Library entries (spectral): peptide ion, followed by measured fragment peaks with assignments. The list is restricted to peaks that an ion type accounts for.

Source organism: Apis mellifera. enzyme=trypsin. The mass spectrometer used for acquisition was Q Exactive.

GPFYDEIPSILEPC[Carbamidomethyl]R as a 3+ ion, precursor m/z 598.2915
BEGIN PEAKS
1) 120.081,24 "immonium F"
2) 127.087,11 "a2"
3) 136.076,18 "immonium Y"
4) 155.081,14 "b2"
5) 167.081,11 "internal-PS-H2O"
6) 175.119,23 "y1"
7) 185.092,10 "internal-PS"
8) 215.140,8 "internal-EI-CO"
9) 243.135,9 "internal-EI"
10) 298.176,8 "internal-IPS"
11) 415.175,24 "y3-NH3"
12) 432.202,100 "y3"
13) 523.218,13 "internal-PFYD"
14) 561.241,39 "y4"
15) 674.328,79 "y5"
16) 787.409,18 "y6"
17) 822.364,16 "b7"
18) 874.446,34 "y7"
19) 953.489,16 "y8-H2O"
20) 971.504,21 "y8"
END PEAKS
Estimated probability: 0.99

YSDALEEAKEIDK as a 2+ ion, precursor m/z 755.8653
BEGIN PEAKS
1) 129.102,37 "y1-H2O"
2) 130.086,12 "y1-NH3"
3) 136.076,100 "immonium Y"
4) 147.112,23 "y1"
5) 187.072,6 "internal-DA"
6) 215.138,31 "internal-LE-CO"
7) 223.107,19 "a2"
8) 243.133,13 "internal-LE"
9) 251.101,6 "b2"
10) 262.140,12 "y2"
11) 274.102,13 "internal-SDA"
12) 348.119,13 "b3-H2O"
13) 366.127,22 "b3"
14) 504.260,7 "y4"
15) 632.354,16 "y5"
16) 674.338,6 "y12²⁺"
17) 703.396,9 "y6"
18) 814.418,6 "y7-H2O"
19) 832.435,23 "y7"
20) 943.466,8 "y8-H2O"
21) 961.485,33 "y8"
22) 1074.558,17 "y9"
23) 1347.649,7 "y12"
END PEAKS
Estimated probability: 0.99

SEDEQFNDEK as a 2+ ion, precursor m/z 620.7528
BEGIN PEAKS
1) 120.081,44 "immonium F"
2) 129.103,100 "y1-H2O"
3) 130.087,40 "y1-NH3"
4) 147.113,46 "y1"
5) 189.087,91 "a2"
6) 217.082,56 "b2"
7) 258.145,40 "y2-H2O"
8) 276.156,34 "y2"
9) 505.224,45 "y4"
10) 652.292,65 "y5"
11) 763.325,31 "y6-NH3"
12) 780.350,18 "y6"
13) 1024.406,20 "y8"
END PEAKS
Estimated probability: 0.99

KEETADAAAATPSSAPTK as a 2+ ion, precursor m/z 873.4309
BEGIN PEAKS
1) 129.102,36 "y1-H2O"
2) 147.113,15 "y1"
3) 240.135,14 "b2-H2O"
4) 248.161,7 "y2"
5) 258.109,12 "internal-ADA"
6) 258.144,12 "b2"
7) 327.204,13 "y3-H2O"
8) 345.213,84 "y3"
9) 369.173,10 "b3-H2O"
10) 416.251,8 "y4"
11) 559.271,8 "b5"
12) 674.302,17 "b6"
13) 687.364,100 "y7"
14) 788.415,27 "y8"
15) 859.449,26 "y9"
16) 930.485,26 "y10"
17) 958.459,7 "b10"
18) 1001.522,37 "y11"
19) 1059.502,17 "b11"
20) 1072.563,41 "y12"
21) 1187.598,16 "y13"
22) 1258.629,11 "y14"
23) 1359.668,9 "y15"
24) 1401.642,8 "b15"
25) 1488.699,8 "y16"
END PEAKS
Estimated probability: 0.99

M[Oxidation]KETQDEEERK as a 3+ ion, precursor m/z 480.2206
BEGIN PEAKS
1) 112.087,9 "immonium R-NH3"
2) 129.102,100 "y1-H2O"
3) 147.113,10 "y1"
4) 212.139,12 "b2-CH4SO"
5) 272.147,10 "y4-H2O²⁺"
6) 303.213,13 "y2"
7) 432.256,25 "y3"
8) 561.303,33 "y4"
9) 672.334,50 "y5-H2O"
10) 690.343,27 "y5"
11) 805.368,44 "y6"
END PEAKS
Estimated probability: 0.98

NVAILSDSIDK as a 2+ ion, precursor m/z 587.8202
BEGIN PEAKS
1) 129.102,100 "y1-H2O"
2) 130.086,17 "y1-NH3"
3) 147.113,34 "y1"
4) 157.134,7 "internal-AI-CO"
5) 183.112,6 "internal-LS-H2O"
6) 185.128,6 "internal-AI"
7) 186.124,99 "a2"
8) 201.123,28 "internal-LS"
9) 214.118,53 "b2"
10) 262.139,19 "y2"
11) 285.156,30 "b3"
12) 462.255,22 "y4"
13) 577.284,19 "y5"
14) 664.308,32 "y6"
15) 777.395,45 "y7"
16) 890.471,22 "y8"
17) 961.518,61 "y9"
END PEAKS
Estimated probability: 0.99